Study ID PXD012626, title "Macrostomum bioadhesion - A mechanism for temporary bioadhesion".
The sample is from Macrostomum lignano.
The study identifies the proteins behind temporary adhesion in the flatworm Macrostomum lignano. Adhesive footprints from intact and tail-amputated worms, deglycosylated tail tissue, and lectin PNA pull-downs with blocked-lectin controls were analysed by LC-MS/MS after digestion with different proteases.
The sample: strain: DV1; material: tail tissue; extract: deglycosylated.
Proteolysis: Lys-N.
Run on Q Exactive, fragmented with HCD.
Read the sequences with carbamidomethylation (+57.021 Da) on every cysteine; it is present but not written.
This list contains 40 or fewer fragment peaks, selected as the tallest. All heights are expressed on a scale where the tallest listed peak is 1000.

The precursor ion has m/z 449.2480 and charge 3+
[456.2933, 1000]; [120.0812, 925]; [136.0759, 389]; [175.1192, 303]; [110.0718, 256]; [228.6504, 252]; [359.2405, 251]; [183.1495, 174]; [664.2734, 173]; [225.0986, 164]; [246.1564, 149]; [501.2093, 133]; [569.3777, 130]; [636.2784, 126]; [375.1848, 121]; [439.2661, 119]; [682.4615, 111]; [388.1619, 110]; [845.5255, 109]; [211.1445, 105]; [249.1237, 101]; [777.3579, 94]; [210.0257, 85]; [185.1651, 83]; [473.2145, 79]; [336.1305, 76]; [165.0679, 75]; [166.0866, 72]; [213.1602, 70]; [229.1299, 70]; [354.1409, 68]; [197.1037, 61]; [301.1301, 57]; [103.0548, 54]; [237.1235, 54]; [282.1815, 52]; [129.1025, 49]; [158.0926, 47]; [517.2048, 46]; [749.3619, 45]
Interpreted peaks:
y1 +R: 175.1192
y2 +A: 246.1564
y3 +L: 359.2405
y4 +P: 456.2933
y4^2: 228.6504
y5 +L: 569.3777
y6 +L: 682.4615
y7 +Y: 845.5255
b4: 501.2093
b5 +Y: 664.2734
b6 +L: 777.3579
y1-NH3: 158.0926
y2-NH3: 229.1299
y4-NH3: 439.2661
a2: 249.1237
a4: 473.2145
a5: 636.2784
a6: 749.3619
internal LP-CO: 183.1495
internal SH-CO: 197.1037
internal LP: 211.1445
internal SH: 225.0986
internal PLA: 282.1815
internal HY: 301.1301
internal ESH-H2O: 336.1305
internal ESH: 354.1409
internal SHY: 388.1619
internal ESHY: 517.2048
Imm-H: 110.0718
Imm-F: 120.0812
Imm-Y: 136.0759
Peptide: FESHYLLPLAR
Conf.: 0.99
Monoisotopic mass: 1344.7190 Da
Error: +2.3 ppm
Explained intensity: 90%
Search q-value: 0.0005
Order taken from the database: F1-H4